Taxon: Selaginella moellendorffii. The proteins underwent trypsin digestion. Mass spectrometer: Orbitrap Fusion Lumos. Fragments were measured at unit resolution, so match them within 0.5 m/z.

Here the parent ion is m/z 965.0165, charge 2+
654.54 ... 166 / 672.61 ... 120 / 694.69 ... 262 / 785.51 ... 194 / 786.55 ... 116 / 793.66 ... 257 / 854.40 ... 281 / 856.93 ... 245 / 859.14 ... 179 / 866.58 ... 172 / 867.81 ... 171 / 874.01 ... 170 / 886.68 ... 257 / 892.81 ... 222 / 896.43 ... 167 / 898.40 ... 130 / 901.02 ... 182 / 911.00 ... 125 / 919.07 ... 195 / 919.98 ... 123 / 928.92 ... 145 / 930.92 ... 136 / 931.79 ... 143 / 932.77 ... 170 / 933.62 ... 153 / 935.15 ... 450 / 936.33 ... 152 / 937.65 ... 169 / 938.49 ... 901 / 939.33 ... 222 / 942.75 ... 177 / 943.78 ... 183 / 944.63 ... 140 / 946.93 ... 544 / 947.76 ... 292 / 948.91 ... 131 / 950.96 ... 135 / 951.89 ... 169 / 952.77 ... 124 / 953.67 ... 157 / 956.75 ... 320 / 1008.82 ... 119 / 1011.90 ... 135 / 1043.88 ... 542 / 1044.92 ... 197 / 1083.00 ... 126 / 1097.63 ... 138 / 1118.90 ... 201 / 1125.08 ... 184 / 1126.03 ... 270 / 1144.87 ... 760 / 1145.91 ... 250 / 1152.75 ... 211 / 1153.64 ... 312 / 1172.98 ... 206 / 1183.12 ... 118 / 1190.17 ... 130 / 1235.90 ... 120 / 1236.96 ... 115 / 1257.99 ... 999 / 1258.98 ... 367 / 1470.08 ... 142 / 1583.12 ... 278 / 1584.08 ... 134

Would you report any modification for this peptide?
None to report.

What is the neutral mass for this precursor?
From (m/z − 1.00728) × 2 we get 1928.018 Da.

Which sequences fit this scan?
1. DLQDSIITSYVYAISLK | 99%

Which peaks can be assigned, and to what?
b6-H2O at 654.54 | b6 at 672.61 | y6 at 694.69 | b7 at 785.51 | b7 M+1 at 786.55 | y7 at 793.66 | b8 at 886.68 | y8 at 956.75 | y9 at 1043.88 | y9 M+1 at 1044.92 | y10 at 1144.87 | y10 M+1 at 1145.91 | b11 at 1235.90 | b11 M+1 at 1236.96 | y11 at 1257.99 | y11 M+1 at 1258.98 | b13 at 1470.08 | b14 at 1583.12 | b14 M+1 at 1584.08

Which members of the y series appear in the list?
y6, y7, y8, y9, y10 and y11.

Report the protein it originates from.
BAHD family acyltransferase (BAHDb7d, D8S5X4), residues 274 to 290; the same sequence is also encoded elsewhere (other genes: 5).